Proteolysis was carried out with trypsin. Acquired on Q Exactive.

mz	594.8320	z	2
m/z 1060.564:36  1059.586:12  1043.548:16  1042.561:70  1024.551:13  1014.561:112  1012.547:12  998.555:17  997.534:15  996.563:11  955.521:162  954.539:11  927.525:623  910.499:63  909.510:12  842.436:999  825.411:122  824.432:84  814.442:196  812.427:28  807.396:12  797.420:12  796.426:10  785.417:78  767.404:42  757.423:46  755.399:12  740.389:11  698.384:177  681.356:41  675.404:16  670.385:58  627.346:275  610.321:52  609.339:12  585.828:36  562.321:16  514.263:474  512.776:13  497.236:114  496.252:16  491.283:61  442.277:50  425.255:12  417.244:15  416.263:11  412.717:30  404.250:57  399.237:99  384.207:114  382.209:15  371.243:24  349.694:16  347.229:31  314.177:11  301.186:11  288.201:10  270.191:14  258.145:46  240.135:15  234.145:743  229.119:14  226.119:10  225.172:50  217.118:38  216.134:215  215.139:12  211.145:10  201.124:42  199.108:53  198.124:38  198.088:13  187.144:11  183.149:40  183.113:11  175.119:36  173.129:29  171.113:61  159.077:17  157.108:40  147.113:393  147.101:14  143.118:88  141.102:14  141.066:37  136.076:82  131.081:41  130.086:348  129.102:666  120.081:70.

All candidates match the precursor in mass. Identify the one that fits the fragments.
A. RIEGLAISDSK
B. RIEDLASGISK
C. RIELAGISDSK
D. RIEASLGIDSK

B, which is RIEDLASGISK.

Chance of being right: 99%
Peaks accounted for: 129.102 y1-H2O+, 130.086 y1-NH3+, 131.081 internal-AS-CO, 141.066 internal-AS-H2O, 143.118 internal-GI-CO, 147.113 y1+, 159.077 internal-AS, 171.113 internal-GI, 173.129 internal-IS-CO, 183.113 internal-IS-H2O, 201.124 internal-IS, 216.134 y2-H2O+, 217.118 y2-NH3+, 229.119 internal-DL, 234.145 y2+, 240.135 internal-SGI-H2O, 258.145 internal-SGI, 270.191 b2+, 314.177 b5++, 347.229 y3+, 349.694 b6++, 371.243 a3+, 382.209 b3-NH3+, 384.207 b7-H2O++, 399.237 b3+, 404.250 y4+, 412.717 b8-H2O++, 491.283 y5+, 496.252 b4-H2O+, 497.236 b4-NH3+, 512.776 b10-H2O++, 514.263 b4+, 562.321 y6+, 585.828 parent-H2O++, 609.339 b5-H2O+, 610.321 b5-NH3+, 627.346 b5+, 670.385 a6+, 675.404 y7+, 681.356 b6-NH3+, 698.384 b6+, 757.423 a7+, 767.404 b7-H2O+, 785.417 b7+, 814.442 a8+, 824.432 b8-H2O+, 825.411 b8-NH3+, 842.436 b8+, 927.525 a9+, 955.521 b9+, 1014.561 a10+, 1024.551 b10-H2O+, 1042.561 b10+